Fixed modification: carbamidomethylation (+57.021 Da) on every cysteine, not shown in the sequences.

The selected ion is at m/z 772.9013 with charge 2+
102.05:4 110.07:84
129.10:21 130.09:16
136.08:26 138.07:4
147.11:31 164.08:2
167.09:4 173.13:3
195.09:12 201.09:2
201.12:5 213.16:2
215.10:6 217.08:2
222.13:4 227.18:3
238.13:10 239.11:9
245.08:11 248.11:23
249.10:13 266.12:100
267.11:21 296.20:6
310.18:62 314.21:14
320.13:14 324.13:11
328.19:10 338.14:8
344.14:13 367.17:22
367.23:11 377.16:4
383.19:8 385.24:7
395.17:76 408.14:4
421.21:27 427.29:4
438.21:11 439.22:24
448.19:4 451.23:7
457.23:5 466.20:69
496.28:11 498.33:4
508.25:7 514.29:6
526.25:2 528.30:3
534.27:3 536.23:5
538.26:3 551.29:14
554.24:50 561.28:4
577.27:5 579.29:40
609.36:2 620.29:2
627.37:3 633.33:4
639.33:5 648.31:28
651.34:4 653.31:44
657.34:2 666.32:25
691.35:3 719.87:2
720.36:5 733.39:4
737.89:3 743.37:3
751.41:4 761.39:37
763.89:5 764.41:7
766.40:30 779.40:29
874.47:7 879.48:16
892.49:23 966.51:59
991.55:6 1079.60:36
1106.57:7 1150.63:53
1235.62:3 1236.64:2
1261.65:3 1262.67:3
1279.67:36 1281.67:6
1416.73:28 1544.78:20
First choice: AGHEALSIIVDEYK 0.99
Monoisotopic mass: 1543.7882 Da | Error: -0.1 ppm | Matched intensity: 91% | Bonds covered: 12 of 13 | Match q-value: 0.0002
Assignments:
- y(1), 147.11
- y(2), 310.18
- y(3), 439.22
- y(4), 554.24
- y(5), 653.31
- y(6), 766.40
- y(7), 879.48
- y(8), 966.51
- y(9), 1079.60
- y(10), 1150.63
- y(11), 1279.67
- y(12), 1416.73
- b(3), 266.12
- b(4), 395.17
- b(5), 466.20
- b(6), 579.29
- b(7), 666.32
- b(8), 779.40
- b(9), 892.49
- b(10), 991.55
- b(10)++, 496.28
- b(11), 1106.57
- b(12), 1235.62
- y(1)-H2O, 129.10
- y(1)-NH3, 130.09
- y(3)-H2O, 421.21
- y(4)-H2O, 536.23
- b(3)-H2O, 248.11
- b(4)-H2O, 377.16
- b(5)-H2O, 448.19
- b(6)-H2O, 561.28
- b(7)-H2O, 648.31
- b(8)-H2O, 761.39
- b(9)-H2O, 874.47
- a(3), 238.13
- a(4), 367.17
- a(5), 438.21
- a(6), 551.29
- a(8), 751.41
- parent-H2O++, 763.89
- int GH-CO, 167.09
- int LS-CO, 173.13
- int GH, 195.09
- int EA, 201.09
- int LS, 201.12
- int IV, 213.16
- int VD, 215.10
- int DE-CO, 217.08
- int II, 227.18
- int HE-CO, 239.11
- int DE, 245.08
- int HE-H2O, 249.10
- int HE, 267.11
- int LSI-H2O, 296.20
- int LSI, 314.21
- int HEA-H2O, 320.13
- int GHE, 324.13
- int IVD, 328.19
- int HEA, 338.14
- int VDE, 344.14
- int ALSI, 385.24
- int DEY, 408.14
- int LSII, 427.29
- int HEAL, 451.23
- int IVDE, 457.23
- imm. E, 102.05
- imm. H, 110.07
- imm. Y, 136.08

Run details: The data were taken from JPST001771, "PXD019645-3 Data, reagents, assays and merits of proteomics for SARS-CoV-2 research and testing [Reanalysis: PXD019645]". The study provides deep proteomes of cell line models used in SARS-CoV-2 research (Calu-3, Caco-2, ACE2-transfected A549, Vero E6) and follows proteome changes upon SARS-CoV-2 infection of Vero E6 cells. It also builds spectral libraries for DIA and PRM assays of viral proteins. Conditions of this sample: material: cells. The enzyme used for digestion was trypsin. What were the spectra measured on? Orbitrap Fusion Lumos.